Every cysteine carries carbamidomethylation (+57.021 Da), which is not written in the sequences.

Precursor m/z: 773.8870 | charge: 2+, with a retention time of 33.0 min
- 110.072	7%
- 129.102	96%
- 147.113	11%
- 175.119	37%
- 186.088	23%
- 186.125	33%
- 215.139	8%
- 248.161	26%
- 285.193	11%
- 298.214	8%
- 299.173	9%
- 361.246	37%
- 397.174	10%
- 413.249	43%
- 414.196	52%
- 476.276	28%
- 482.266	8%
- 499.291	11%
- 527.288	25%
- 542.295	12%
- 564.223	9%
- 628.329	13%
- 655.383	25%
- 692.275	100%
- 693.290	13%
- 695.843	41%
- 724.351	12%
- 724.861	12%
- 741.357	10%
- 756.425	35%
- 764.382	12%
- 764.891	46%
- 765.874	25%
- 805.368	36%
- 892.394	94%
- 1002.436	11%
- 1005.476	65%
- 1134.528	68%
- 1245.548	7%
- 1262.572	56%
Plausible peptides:
1) VGKQELSIGANCDR	high
PTMs: only the fixed ones
Molecular formula: C62H107N21O23S
Calculated monoisotopic mass: 1545.7569 Da
Error: +1.6 ppm
Explained intensity: 70%
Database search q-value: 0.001
Protein's organism: Homo sapiens
Precursor neutral mass: 1545.759 Da
Interpreted peaks:
- 110.072	7% (unassigned)
- 129.102	96% (a2)
- 147.113	11% (unassigned)
- 175.119	37% (y1)
- 186.088	23% (int(AN))
- 186.125	33% (int(GK))
- 215.139	8% (unassigned)
- 248.161	26% (unassigned)
- 285.193	11% (b3)
- 298.214	8% (unassigned)
- 299.173	9% (unassigned)
- 361.246	37% (unassigned)
- 397.174	10% (unassigned)
- 413.249	43% (b4)
- 414.196	52% (unassigned)
- 476.276	28% (unassigned)
- 482.266	8% (unassigned)
- 499.291	11% (int(KQEL))
- 527.288	25% (unassigned)
- 542.295	12% (b5)
- 564.223	9% (y4)
- 628.329	13% (unassigned)
- 655.383	25% (b6)
- 692.275	100% (y6)
- 693.290	13% (unassigned)
- 695.843	41% (y12^2+)
- 724.351	12% (y13^2+)
- 724.861	12% (unassigned)
- 741.357	10% (unassigned)
- 756.425	35% (unassigned)
- 764.382	12% (unassigned)
- 764.891	46% (precursor-H2O^2+)
- 765.874	25% (unassigned)
- 805.368	36% (y7)
- 892.394	94% (y8)
- 1002.436	11% (unassigned)
- 1005.476	65% (y9)
- 1134.528	68% (y10)
- 1245.548	7% (y11-NH3)
- 1262.572	56% (y11)

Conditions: Proteolytic enzyme: trypsin.